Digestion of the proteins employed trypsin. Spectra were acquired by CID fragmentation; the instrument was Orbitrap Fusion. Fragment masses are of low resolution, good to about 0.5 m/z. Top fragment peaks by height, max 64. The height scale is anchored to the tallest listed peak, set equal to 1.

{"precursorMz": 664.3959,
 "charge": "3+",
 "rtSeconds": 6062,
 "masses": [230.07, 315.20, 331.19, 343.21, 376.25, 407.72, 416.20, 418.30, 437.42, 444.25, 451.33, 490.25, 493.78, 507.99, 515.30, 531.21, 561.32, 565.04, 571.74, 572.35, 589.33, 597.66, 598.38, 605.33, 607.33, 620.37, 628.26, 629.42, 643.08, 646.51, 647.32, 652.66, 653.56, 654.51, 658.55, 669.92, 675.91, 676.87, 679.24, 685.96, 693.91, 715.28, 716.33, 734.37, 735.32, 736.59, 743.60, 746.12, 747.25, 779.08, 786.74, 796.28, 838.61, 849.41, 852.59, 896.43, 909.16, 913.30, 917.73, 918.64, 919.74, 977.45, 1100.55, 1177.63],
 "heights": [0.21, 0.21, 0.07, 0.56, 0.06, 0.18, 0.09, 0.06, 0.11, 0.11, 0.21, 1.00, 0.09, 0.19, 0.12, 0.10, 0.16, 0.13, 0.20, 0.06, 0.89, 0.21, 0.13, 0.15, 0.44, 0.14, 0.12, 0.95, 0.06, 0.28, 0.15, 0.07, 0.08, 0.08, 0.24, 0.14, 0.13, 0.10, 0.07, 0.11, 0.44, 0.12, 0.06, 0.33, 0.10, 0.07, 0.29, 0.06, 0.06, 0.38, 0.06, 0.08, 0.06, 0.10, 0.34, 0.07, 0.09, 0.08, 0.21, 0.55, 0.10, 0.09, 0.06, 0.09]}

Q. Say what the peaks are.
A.
ion	m/z
y5	605.33
y6 +E	734.37
y7 +D	849.41
y8 +Q	977.45
y10 +SL	1177.63
y10^2	589.33
y11^2 +Q	653.56
b3^2 +[+229.1629]-K[+229.1629]VQ	407.72
b4^2 +S	451.33
b5^2 +L	507.99
b6^2 +Q	571.74
b7^2 +D	629.42
b8^2 +E	693.91
b9^2 +V	743.60
b10^2 +A	779.08
b11^2 +F	852.59
b12^2 +L	909.16
y3-NH3	418.30
b7-H2O^2	620.37
a3	786.74
y6 iso1	735.32

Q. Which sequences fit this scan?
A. [+229.1629]-K[+229.1629]VQSLQDEVAFLR
Estimated confidence: almost certain, 99%
Competing matches: none